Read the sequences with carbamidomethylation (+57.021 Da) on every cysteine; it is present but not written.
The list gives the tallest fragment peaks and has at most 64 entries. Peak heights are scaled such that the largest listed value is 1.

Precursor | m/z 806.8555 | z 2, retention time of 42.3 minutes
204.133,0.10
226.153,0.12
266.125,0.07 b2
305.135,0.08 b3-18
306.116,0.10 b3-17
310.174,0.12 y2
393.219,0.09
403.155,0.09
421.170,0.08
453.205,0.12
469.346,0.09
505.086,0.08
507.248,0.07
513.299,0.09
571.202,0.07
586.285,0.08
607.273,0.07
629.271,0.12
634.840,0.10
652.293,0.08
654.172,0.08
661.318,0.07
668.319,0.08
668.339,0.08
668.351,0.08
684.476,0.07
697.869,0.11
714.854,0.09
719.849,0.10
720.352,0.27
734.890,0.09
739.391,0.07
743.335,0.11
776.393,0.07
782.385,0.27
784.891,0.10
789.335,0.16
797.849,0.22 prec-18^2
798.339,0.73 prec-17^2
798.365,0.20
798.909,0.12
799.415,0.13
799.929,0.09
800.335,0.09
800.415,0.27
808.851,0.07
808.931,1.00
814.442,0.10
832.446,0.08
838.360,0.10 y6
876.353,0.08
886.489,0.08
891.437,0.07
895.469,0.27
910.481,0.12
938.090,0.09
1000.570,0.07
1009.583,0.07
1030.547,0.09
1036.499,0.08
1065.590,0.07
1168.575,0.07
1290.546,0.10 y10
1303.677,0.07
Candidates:
#1 QHGFASFSDYYYK (prob. 0.90)
PTMs: none | Intensity explained: 18% | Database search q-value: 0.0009 | Organism: Homo sapiens | Measured neutral mass: 1611.696 Da | Stretches of unproven order: Q1-H2, F4-F7, S8-Y11, Y12-K13

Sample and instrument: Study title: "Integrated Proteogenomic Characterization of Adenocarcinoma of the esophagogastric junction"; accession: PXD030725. The origin of the sample is Homo sapiens. Conditions of this sample: material: esophagogastric junction tissue. Digestion was done with trypsin. MS used: autoflex.